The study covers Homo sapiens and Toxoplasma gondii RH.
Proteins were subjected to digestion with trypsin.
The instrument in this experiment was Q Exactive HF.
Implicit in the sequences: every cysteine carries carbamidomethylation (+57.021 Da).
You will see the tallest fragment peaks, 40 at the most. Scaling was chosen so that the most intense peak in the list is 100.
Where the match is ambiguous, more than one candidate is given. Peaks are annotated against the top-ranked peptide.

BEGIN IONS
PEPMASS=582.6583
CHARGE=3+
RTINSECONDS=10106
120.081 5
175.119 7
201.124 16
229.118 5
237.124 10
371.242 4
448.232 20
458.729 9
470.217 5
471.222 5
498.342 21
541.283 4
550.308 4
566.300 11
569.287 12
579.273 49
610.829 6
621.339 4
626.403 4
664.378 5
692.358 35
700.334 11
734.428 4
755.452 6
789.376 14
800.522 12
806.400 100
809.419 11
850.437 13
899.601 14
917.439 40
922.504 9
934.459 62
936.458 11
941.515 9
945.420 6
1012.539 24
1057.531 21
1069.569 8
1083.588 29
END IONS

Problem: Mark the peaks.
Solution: y1 at 175.119, y4 at 498.342, y5 at 626.403, y6 at 755.452, y8 at 941.515, y9 at 1012.539, y10 at 1083.588, y11++ at 610.829, b7 at 734.428

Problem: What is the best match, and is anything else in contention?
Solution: LADLLHAAADEQPLLR
Posterior probability: 0.99
Likely co-fragmented peptide: DLQNLMSWR, 2+, precursor 581.79. Ions: b2 at 229.118, y3 at 448.232, b4 at 471.222, y4 at 579.273, y5 at 692.358, y6 at 806.400, y7 at 934.459